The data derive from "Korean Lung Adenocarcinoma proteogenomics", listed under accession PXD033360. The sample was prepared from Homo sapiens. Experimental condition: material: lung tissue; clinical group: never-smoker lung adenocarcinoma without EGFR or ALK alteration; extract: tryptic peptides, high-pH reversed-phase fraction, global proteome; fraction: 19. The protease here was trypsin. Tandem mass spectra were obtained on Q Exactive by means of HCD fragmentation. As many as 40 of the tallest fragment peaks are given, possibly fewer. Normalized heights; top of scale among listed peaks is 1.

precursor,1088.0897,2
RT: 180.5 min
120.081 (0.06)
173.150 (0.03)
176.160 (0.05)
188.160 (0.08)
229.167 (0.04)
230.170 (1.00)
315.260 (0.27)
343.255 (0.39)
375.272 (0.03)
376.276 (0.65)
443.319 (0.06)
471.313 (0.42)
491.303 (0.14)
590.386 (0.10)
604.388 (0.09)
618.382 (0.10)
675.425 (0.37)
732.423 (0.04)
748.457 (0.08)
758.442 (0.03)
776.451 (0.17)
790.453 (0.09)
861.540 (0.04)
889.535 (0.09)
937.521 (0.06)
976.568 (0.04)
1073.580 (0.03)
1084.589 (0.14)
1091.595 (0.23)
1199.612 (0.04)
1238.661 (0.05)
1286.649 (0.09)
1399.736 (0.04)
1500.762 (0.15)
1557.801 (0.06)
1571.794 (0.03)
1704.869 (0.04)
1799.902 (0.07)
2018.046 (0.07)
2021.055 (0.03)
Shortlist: {"[TMT6plex]-IQFGTLSDFFDALDK[TMT6plex]": "almost certain"}
Mass error: -0.8 ppm | Bonds covered: 13 of 14 | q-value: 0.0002 | Species: Homo sapiens | Precursor neutral mass: 2174.165 Da | Residues the ladder does not order: G4-T5
Fragment ions: {"120.081": "immonium F", "230.170": "tag ion", "315.260": "a1", "343.255": "b1", "376.276": "y1", "443.319": "a2", "471.313": "b2", "491.303": "y2", "590.386": "a3", "604.388": "y3", "618.382": "b3", "675.425": "y4", "748.457": "a5", "758.442": "b5-H2O", "776.451": "b5", "790.453": "y5", "861.540": "a6", "889.535": "b6", "937.521": "y6", "976.568": "b7", "1073.580": "b8-H2O", "1084.589": "y7", "1091.595": "b8", "1199.612": "y8", "1238.661": "b9", "1286.649": "y9", "1399.736": "y10", "1500.762": "b11", "1557.801": "y12", "1571.794": "b12", "1704.869": "y13", "1799.902": "b14"}